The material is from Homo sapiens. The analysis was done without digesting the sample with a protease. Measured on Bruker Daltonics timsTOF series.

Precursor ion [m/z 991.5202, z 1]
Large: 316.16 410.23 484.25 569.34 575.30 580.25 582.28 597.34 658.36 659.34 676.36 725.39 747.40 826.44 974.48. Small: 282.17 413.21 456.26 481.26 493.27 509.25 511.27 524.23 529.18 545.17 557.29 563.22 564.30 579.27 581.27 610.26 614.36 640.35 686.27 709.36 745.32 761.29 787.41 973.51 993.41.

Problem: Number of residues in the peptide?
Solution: Residues: 9.

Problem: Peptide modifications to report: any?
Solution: No, none.

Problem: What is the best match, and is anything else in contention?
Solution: PFAPAIQTF
P(correct): 99%

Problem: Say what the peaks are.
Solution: PAI internal = 282.17, b_3 = 316.16, PAIQ internal = 410.23, b_4 = 413.21, a_5 = 456.26, b_5 = 484.25, a_6 = 569.34, b_6 = 597.34, y_6-18 = 658.36, y_6-17 = 659.34, y_6 = 676.36, b_7 = 725.39, y_7 = 747.40, b_8 = 826.44, precursor-18 = 973.51, precursor-17 = 974.48

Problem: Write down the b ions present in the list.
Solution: b3, b4, b5, b6, b7 and b8.

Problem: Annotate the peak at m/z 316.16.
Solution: The peak at m/z 316.16 is b_3: the first 3 residues (PFA), charge 1+.

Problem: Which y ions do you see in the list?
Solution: y6 and y7.